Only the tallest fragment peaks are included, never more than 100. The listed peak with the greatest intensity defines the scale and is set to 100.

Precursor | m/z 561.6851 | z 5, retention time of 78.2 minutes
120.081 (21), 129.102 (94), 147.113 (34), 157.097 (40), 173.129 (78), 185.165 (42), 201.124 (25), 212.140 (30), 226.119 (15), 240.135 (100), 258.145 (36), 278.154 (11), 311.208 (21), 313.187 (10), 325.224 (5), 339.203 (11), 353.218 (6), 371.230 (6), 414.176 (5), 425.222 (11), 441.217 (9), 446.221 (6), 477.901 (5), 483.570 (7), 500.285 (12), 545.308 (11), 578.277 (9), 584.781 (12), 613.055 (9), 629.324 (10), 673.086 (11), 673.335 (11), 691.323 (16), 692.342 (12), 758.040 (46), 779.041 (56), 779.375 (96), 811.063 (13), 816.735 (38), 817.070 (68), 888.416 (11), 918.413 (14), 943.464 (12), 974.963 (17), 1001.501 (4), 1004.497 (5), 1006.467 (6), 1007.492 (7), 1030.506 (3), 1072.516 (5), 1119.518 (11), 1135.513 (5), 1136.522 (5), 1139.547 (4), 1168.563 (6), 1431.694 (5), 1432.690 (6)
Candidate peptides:
* VGTVIGSNKLEQM(ox)PSKEDAIEHFMK, 85%
* VGTVIGSNKLEQMPSKEDAIEHFM(ox)K, 10%
Mods: oxidation on M13; Formula: C121H198N32O40S2; Monoisotopic mass: 2803.3885 Da; Error: +0.2 ppm; Explained intensity: 69%; Cleavages seen: 13 of 24; Source protein: Poly [ADP-ribose] polymerase 1 (PARP1, P09874); Position in protein: 592-616; Taxon: Homo sapiens
Marked peaks (best match): immonium F 120.08, a2 129.10, y1 147.11, b2 157.10, internal-TV-CO 173.13, internal-TV 201.12, b3-H2O 240.14, b3 258.15, y2 278.15, internal-PSK 313.19, b4-H2O 339.20, internal-KLE-H2O 353.22, internal-KLE 371.23, internal-EHF 414.18, y3 425.22, y12³⁺ 477.90, y5 691.32, y20³⁺ 779.04, y20³⁺ iso1 779.38, y21³⁺ 816.74, y21³⁺ iso1 817.07, y15²⁺ 918.41, y16²⁺ 974.96, y9 1119.52, y19²⁺ 1139.55, y12 1431.69, y12 iso1 1432.69

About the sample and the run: The material is from Homo sapiens. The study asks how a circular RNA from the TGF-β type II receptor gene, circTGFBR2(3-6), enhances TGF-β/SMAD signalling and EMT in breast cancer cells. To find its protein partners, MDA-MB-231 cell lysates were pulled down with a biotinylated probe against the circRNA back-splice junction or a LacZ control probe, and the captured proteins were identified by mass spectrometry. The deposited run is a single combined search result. Recorded for this sample: strain: MDA-MB-231; material: cell lysate; extract: RNA pull-down with biotinylated antisense probe, on-bead tryptic digest. Peptides were produced with trypsin as the protease. These are HCD spectra acquired on Orbitrap Exploris 480.